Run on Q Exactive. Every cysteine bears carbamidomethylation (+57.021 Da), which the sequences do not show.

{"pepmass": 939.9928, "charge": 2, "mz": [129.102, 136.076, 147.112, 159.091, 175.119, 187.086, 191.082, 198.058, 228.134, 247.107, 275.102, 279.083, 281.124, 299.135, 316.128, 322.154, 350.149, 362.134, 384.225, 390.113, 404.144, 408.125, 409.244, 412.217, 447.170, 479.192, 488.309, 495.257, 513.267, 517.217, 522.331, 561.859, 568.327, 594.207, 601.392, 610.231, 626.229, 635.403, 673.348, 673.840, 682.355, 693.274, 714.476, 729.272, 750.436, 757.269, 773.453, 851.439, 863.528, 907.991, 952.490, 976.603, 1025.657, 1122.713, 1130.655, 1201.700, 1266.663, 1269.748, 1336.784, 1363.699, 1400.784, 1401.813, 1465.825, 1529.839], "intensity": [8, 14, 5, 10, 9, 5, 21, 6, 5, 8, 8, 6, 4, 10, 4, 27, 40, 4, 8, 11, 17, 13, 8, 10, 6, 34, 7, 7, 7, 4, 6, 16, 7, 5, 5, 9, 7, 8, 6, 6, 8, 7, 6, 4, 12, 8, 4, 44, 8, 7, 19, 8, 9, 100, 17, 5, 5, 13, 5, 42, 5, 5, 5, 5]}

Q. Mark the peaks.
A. 147.112 = y(1), 488.309 = y(4), 601.392 = y(5), 714.476 = y(6), 1025.657 = y(9), 1122.713 = y(10), 561.859 = y(10)^2, 1269.748 = y(11), 1400.784 = y(12), 1529.839 = y(13), 350.149 = b(2), 479.192 = b(3), 610.231 = b(4), 757.269 = b(5), 129.102 = y(1)-H2O, 1336.784 = y(12)-CH4SO, 1465.825 = y(13)-CH4SO, 693.274 = b(5)-CH4SO, 322.154 = a(2), 729.272 = a(5), 907.991 = prec-CH4SO^2, 279.083 = int. MM[Oxidation], 316.128 = int. WE, 390.113 = int. EMM[Oxidation]-H2O, 408.125 = int. EMM[Oxidation], 409.244 = int. PPTI, 447.170 = int. WEM, 522.331 = int. PPTIL, 594.207 = int. WEMM[Oxidation], 136.076 = imm Y, 159.091 = imm W

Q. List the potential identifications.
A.
* YWEMM[Oxidation]PPTILIDLLK: almost certain

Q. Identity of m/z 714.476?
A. The signal at m/z 714.476 is annotated y(6): the last 6 residues (LIDLLK), charge 1+.

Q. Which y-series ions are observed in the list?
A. y1, y4, y5, y6, y9, y10, y11, y12 and y13.

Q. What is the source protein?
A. Condensin-2 complex subunit G2 (NCAPG2, Q86XI2), residues 407 to 421.